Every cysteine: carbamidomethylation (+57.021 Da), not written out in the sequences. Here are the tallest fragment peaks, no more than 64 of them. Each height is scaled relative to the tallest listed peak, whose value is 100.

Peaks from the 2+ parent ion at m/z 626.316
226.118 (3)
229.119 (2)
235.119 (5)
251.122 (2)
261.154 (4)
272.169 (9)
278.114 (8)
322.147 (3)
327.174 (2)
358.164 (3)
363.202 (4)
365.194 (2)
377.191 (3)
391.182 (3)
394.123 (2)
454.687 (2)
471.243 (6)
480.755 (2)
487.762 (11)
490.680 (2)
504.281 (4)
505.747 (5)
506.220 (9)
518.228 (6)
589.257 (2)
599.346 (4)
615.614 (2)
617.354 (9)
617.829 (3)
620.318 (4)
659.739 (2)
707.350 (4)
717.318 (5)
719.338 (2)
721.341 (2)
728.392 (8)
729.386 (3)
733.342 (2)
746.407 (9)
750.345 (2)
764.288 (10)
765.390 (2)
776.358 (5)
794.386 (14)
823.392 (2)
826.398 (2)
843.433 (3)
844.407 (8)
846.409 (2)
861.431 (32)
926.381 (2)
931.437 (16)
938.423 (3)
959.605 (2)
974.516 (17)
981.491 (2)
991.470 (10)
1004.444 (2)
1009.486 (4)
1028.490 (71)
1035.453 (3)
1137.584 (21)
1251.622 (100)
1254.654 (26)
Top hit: GGYIDELKDNK
Posterior probability: 0.99
Alternative assignments: none in contention
Matched intensity: 52% | Measured neutral mass: 1250.617 Da | Residues the ladder does not order: K8-D9, N10-K11
Assigned peaks:
  261.154 y2
  278.114 b3
  358.164 int. IDE
  365.194 y6-17^2
  471.243 int. IDEL
  487.762 y8^2
  504.281 y4
  506.220 b5
  599.346 y5-18
  617.354 y5
  728.392 y6-18
  729.386 y6-17
  746.407 y6
  843.433 y7-18
  844.407 y7-17
  861.431 y7
  974.516 y8
  991.470 b9
  1137.584 y9
  1251.622 precursor

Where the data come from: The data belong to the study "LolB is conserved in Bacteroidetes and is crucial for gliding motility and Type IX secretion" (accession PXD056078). Sample origin: Flavobacterium johnsoniae. Outer membrane fractions of Flavobacterium johnsoniae wild type and lolA1 or lolB1 deletion strains grown in rich CYE medium were compared by label-free proteomics. The aim was to see which outer membrane proteins and lipoproteins, especially gliding and Type IX secretion components, depend on LolA1 and LolB1. The protease here was trypsin. Instrument = timsTOF Pro.